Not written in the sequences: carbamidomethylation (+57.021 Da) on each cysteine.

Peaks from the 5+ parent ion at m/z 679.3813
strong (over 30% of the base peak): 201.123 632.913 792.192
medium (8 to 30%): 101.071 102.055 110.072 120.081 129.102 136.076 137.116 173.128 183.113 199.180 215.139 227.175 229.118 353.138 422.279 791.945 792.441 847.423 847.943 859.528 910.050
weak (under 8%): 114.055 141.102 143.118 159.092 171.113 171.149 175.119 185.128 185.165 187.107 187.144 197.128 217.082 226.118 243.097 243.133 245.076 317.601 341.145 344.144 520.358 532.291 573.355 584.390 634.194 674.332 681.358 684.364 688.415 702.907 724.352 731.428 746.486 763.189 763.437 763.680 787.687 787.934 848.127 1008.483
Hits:
* DLDELSRYPEDKITPENLPQILLQLKRR | very likely
Formula: C150H250N42O47
Error: +7.0 ppm
Explained intensity: 44%
Bonds covered: 10 of 27
Observed mass: 3391.870 Da
Order taken from the database: D1-L2, E4-I13, P15-E16, I21-R27
Assigned peaks:
- immonium Q, 101.071
- immonium E, 102.055
- immonium Y, 136.076
- y1, 175.119
- a2, 201.123
- b2, 229.118
- internal-PEN, 341.145
- b3, 344.144
- y10+++, 422.279
- y8++, 520.358
- y14+++, 573.355
- y9++, 584.390
- y10++, 632.913
- y12++, 746.486
- y14++, 859.528
- y15++, 910.050
- b17++, 1008.483

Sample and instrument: Organism of origin: Homo sapiens. Experimental condition: material: prostate tissue (FFPE radical prostatectomy); extract: whole cell protein extract, SAX fractionated; method: Super-SILAC spike-in reference, Q Exactive. The protease here was trypsin. Tandem mass spectra were obtained by HCD.